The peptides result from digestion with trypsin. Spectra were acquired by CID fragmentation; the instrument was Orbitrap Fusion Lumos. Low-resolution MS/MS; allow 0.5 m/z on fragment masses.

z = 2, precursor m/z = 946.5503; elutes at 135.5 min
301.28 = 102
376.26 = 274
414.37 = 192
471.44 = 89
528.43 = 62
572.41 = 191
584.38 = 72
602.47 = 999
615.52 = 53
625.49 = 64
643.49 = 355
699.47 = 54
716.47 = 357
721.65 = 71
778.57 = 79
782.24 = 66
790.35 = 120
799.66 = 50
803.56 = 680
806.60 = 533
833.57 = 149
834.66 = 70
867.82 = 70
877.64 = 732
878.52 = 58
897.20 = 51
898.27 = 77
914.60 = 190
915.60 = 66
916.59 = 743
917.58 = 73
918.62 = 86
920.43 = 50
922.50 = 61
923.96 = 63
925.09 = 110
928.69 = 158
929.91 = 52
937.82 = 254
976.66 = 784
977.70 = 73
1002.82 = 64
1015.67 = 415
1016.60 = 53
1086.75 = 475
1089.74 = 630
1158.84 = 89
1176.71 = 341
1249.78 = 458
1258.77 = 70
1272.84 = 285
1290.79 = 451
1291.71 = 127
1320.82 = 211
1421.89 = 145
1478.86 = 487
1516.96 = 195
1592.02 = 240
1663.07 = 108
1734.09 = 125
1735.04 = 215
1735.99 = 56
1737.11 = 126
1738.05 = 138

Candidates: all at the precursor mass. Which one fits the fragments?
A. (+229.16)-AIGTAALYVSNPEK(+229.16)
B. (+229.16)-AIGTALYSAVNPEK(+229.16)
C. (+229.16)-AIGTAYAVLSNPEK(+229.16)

Answer: C

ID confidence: 0.99
Ion assignments: 376.26 y1, 602.47 y3, 716.47 y4, 803.56 y5, 916.59 y6, 1015.67 y7, 1086.75 y8, 1249.78 y9, 1320.82 y10, 1421.89 y11, 1478.86 y12, 1592.02 y13, 301.28 b1, 414.37 b2, 471.44 b3, 572.41 b4, 643.49 b5, 806.60 b6, 877.64 b7, 976.66 b8, 1089.74 b9, 1176.71 b10, 1290.79 b11, 1516.96 b13, 584.38 y3-H2O, 699.47 y4-NH3, 625.49 b5-H2O, 1158.84 b10-H2O, 1272.84 b11-H2O, 615.52 a5, 778.57 a6, 937.82 parent-H2O 2+, 878.52 b7 isotope, 917.58 y6 isotope, 977.70 b8 isotope, 1016.60 y7 isotope, 1291.71 b11 isotope